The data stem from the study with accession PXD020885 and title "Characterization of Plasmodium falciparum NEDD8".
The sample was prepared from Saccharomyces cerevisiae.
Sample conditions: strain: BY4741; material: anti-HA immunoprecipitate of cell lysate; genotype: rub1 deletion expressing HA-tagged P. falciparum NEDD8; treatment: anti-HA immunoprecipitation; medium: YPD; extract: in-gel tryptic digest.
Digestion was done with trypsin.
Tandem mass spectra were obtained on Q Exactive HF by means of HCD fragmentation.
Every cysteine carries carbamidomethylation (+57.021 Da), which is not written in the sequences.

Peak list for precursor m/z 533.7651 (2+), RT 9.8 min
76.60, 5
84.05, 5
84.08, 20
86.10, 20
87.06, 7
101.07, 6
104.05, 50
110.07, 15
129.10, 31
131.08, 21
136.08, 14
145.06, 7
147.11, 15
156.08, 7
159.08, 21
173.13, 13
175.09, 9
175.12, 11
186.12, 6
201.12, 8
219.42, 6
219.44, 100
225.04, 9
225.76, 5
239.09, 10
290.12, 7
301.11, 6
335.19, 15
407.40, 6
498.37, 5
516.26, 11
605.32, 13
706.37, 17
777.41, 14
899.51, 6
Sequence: SAMATGNVTSK (99%)
Calculated monoisotopic mass: 1065.5125 Da
Mass error: +3.0 ppm
Matched intensity: 44%
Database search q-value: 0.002
From protein: Ubiquitin carboxyl-terminal hydrolase 10 (UBP10, P53874)
Organism: Saccharomyces cerevisiae
Annotated peaks: 104.05 (imm. M) | 129.10 (y1-H2O) | 131.08 (a2) | 159.08 (b2) | 84.08 (imm. K-NH3) | 706.37 (y7) | 147.11 (y1) | 335.19 (y3) | 777.41 (y8) | 605.32 (y6) | 87.06 (imm. N) | 290.12 (b3)